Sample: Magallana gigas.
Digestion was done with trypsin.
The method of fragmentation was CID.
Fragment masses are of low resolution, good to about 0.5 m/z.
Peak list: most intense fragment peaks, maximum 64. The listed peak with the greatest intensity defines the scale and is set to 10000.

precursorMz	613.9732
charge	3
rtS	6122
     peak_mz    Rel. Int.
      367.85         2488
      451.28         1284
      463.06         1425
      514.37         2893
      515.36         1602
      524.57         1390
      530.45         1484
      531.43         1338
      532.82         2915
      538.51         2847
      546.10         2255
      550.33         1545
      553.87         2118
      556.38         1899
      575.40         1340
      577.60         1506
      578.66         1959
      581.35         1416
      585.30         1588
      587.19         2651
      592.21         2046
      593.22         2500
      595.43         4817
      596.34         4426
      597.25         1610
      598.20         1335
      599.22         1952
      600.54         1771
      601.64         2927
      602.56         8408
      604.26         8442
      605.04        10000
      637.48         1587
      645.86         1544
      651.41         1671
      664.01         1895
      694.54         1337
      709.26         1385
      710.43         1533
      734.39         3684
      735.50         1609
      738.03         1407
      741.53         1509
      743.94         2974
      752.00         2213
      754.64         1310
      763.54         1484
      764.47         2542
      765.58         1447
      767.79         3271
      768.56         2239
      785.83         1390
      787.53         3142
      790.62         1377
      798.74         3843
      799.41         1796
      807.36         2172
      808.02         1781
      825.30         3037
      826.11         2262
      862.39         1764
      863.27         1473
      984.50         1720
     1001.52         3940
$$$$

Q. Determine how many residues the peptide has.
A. Its length is 15 residues.

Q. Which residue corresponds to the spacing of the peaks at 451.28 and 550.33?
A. The difference is 99.05, which corresponds to valine (V), residue mass 99.07.

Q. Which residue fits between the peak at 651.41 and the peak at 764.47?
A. The match is leucine or isoleucine (L/I): gap 113.06, residue mass 113.08.

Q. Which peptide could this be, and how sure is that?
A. {"ILYNFLNNNPSVEM[Oxidation]R": "confident"}

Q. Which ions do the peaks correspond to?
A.
451.28 → y3
550.33 → y4
553.87 → b9 2+
595.43 → y10 2+
602.56 → b10 2+
645.86 → b11 2+
651.41 → b5
734.39 → y6
735.50 → y6 isotope
764.47 → b6
765.58 → b6 isotope
807.36 → y13 2+

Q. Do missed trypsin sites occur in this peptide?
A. No.